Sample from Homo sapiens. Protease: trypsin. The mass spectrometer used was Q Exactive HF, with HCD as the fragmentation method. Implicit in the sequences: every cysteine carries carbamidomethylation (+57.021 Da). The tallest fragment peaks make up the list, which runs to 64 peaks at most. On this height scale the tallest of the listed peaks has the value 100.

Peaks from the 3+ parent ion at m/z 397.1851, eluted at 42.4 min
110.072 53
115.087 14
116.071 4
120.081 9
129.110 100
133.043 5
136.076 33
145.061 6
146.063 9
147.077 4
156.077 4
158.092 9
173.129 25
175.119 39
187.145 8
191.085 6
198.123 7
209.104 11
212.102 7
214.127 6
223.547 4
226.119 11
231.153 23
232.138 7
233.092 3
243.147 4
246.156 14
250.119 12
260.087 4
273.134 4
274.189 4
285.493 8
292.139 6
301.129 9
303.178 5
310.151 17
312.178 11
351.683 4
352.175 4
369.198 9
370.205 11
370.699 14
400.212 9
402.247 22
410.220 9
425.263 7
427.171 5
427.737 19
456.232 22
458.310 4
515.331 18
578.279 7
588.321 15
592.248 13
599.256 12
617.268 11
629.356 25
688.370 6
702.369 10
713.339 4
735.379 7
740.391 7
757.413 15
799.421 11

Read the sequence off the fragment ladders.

Precursor at m/z 397.1851 and 3+, hence neutral mass 1188.533 Da.

y series, C-terminal residue first, counted from water plus a proton (19.018):
y1 175.119: +156.101 = R
y2 312.178: +137.059 = H
y3 425.263: +113.085 = L/I
y4 588.321: +163.058 = Y
y5 702.369: +114.048 = N
y6 799.421: +97.052 = P
Interval from the last y ion to the full peptide (MH+): 390.12 = a stretch that the mass alone does not identify

What the steps support is [390.12 Da]PNYLHR; they leave the rest open. I and L are not distinguished.

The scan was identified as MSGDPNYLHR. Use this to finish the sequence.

390.12 = MSGD (calculated 390.121)
Whole peptide: calculated 1188.535 Da, measured 1188.533.

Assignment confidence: secure
Annotated peaks:
- 175.119: y1
- 312.178: y2
- 425.263: y3
- 588.321: y4
- 702.369: y5
- 351.683: y5^2+
- 799.421: y6
- 400.212: y6^2+
- 158.092: y1-NH3
- 191.085: a2
- 260.087: int(SGD)
- 110.072: immonium H
- 136.076: immonium Y